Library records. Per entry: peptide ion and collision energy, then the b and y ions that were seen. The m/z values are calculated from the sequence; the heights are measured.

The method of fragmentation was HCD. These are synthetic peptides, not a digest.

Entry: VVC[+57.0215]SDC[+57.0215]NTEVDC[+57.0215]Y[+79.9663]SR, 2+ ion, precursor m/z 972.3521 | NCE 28
175.119 [6] [y1+],
199.144 [20] [b2+],
262.151 [9] [y2+],
359.175 [34] [b3+],
505.181 [23] [y3+],
561.234 [5] [b5+],
665.211 [40] [y4+],
780.238 [100] [y5+],
873.284 [50] [y13++],
879.307 [59] [y6+],
1008.349 [39] [y7+],
1065.398 [7] [b9+],
1109.397 [48] [y8+],
1223.440 [36] [y9+],
1383.470 [30] [y10+],
1498.497 [34] [y11+],
1585.529 [39] [y12+],
1745.560 [9] [y13+]

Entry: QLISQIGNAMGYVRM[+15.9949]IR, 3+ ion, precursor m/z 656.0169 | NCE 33
175.119 [14] [y1+],
242.150 [33] [b2+],
288.203 [1] [y2+],
355.234 [15] [b3+],
442.266 [4] [b4+],
455.750 [2] [y7++],
521.270 [4] [y8++],
556.789 [6] [y9++],
613.810 [7] [y10++],
642.321 [86] [y11++],
698.863 [53] [y12++],
762.892 [28] [y13++],
766.406 [10] [b14++],
806.408 [100] [y14++],
862.950 [79] [y15++],
919.492 [6] [y16++]

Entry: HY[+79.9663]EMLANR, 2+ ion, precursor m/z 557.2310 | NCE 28
175.119 [21] [y1+],
289.162 [7] [y2+],
360.199 [14] [y3+],
381.096 [40] [b2+],
473.283 [10] [y4+],
510.138 [7] [b3+],
604.324 [14] [y5+],
641.179 [10] [b4+],
733.366 [54] [y6+],
754.263 [14] [b5+],
825.300 [14] [b6+],
939.343 [4] [b7+],
976.396 [100] [y7+]

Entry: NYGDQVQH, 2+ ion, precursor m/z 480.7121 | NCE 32
156.077 [80] [y1+],
278.114 [18] [b2+],
284.135 [36] [y2+],
335.135 [3] [b3+],
383.204 [20] [y3+],
423.691 [5] [y7++],
511.262 [13] [y4+],
626.289 [18] [y5+],
683.311 [100] [y6+],
846.374 [6] [y7+]

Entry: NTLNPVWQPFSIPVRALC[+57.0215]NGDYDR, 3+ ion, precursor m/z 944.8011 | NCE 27
175.119 [9] [y1+],
216.098 [29] [b2+],
329.182 [14] [b3+],
443.225 [14] [b4+],
453.209 [9] [y3+],
639.346 [3] [b6+],
718.341 [8] [y12++],
774.883 [3] [y13++],
818.399 [3] [y14++],
825.425 [3] [b7+],
891.933 [1] [y15++],
940.460 [61] [y16++],
953.484 [1] [b8+],
1004.489 [25] [y17++],
1097.529 [37] [y18++],
1147.063 [5] [y19++],
1195.589 [100] [y20++],
1252.611 [33] [y21++],
1309.153 [5] [y22++]

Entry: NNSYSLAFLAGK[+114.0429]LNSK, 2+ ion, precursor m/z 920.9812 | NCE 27
147.113 [8] [y1+],
229.093 [42] [b2+],
234.145 [16] [y2+],
316.125 [34] [b3+],
348.188 [27] [y3+],
461.272 [28] [y4+],
479.188 [11] [b4+],
703.410 [14] [y5+],
750.342 [15] [b7+],
760.431 [78] [y6+],
831.468 [99] [y7+],
863.960 [27] [y15++],
897.410 [18] [b8+],
944.552 [78] [y8+],
1091.621 [100] [y9+],
1162.658 [96] [y10+],
1275.742 [40] [y11+],
1362.774 [80] [y12+],
1525.837 [22] [y13+],
1612.869 [14] [y14+]

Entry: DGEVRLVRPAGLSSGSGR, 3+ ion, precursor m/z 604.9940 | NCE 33
173.056 [20] [b2+],
175.119 [53] [y1+],
302.098 [47] [b3+],
376.194 [13] [y4+],
444.730 [20] [y10++],
463.264 [60] [b8++],
522.781 [33] [y11++],
550.258 [73] [y6+],
557.268 [20] [b5+],
572.315 [47] [y12++],
628.857 [100] [y13++],
632.362 [7] [b12++],
663.342 [20] [y7+],
670.352 [20] [b6+],
675.878 [13] [b13++],
719.394 [13] [b14++],
720.363 [47] [y8+],
769.420 [13] [b7+],
791.401 [47] [y9+],
819.932 [40] [b17++],
888.453 [100] [y10+]

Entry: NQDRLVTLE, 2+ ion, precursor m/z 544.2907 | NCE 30
148.060 [75] [y1+],
243.109 [13] [b2+],
261.145 [66] [y2+],
314.164 [4] [b5++],
362.192 [14] [y3+],
363.698 [8] [b6++],
414.222 [25] [b7++],
461.261 [1] [y4+],
470.764 [4] [b8++],
487.269 [1] [y8++],
514.237 [8] [b4+],
627.321 [17] [b5+],
726.389 [73] [b6+],
730.446 [4] [y6+],
827.437 [100] [b7+],
845.473 [27] [y7+],
940.521 [34] [b8+]

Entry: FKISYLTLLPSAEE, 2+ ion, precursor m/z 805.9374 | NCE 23
148.060 [4] [y1+],
276.171 [3] [b2+],
277.103 [7] [y2+],
348.140 [3] [y3+],
389.255 [2] [b3+],
435.172 [2] [y4+],
476.287 [2] [b4+],
532.225 [100] [y5+],
639.350 [5] [b5+],
645.309 [25] [y6+],
667.890 [2] [b12++],
732.411 [9] [b13++],
752.434 [10] [b6+],
758.393 [4] [y7+],
853.482 [4] [b7+],
859.441 [7] [y8+],
966.566 [19] [b8+],
972.525 [3] [y9+],
1079.650 [60] [b9+],
1135.588 [5] [y10+],
1176.703 [2] [b10+],
1263.735 [3] [b11+],
1334.772 [5] [b12+]

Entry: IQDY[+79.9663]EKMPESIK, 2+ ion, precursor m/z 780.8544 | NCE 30
147.113 [24] [y1+],
242.150 [37] [b2+],
260.197 [10] [y2+],
347.229 [23] [y3+],
357.177 [15] [b3+],
476.271 [3] [y4+],
494.696 [5] [b7++],
573.324 [100] [y5+],
600.207 [9] [b4+],
602.770 [12] [y9++],
607.744 [2] [b9++],
651.260 [7] [b10++],
660.283 [34] [y10++],
704.365 [35] [y6+],
724.312 [29] [y11++],
729.249 [16] [b5+],
832.460 [21] [y7+],
857.344 [12] [b6+],
961.502 [19] [y8+],
988.385 [42] [b7+],
1204.532 [14] [y9+],
1214.480 [7] [b9+],
1301.512 [12] [b10+],
1319.559 [55] [y10+],
1414.596 [3] [b11+]

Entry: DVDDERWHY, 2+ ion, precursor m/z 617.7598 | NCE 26
182.081 [37] [y1+],
215.103 [31] [b2+],
319.140 [29] [y2+],
330.130 [7] [b3+],
395.685 [21] [y5++],
445.157 [10] [b4+],
453.199 [29] [y6++],
505.219 [7] [y3+],
510.712 [37] [y7++],
527.223 [100] [b8++],
560.246 [47] [y8++],
661.320 [11] [y4+],
730.300 [16] [b6+],
790.363 [26] [y5+],
905.390 [27] [y6+],
916.380 [33] [b7+],
1020.417 [86] [y7+],
1053.438 [21] [b8+]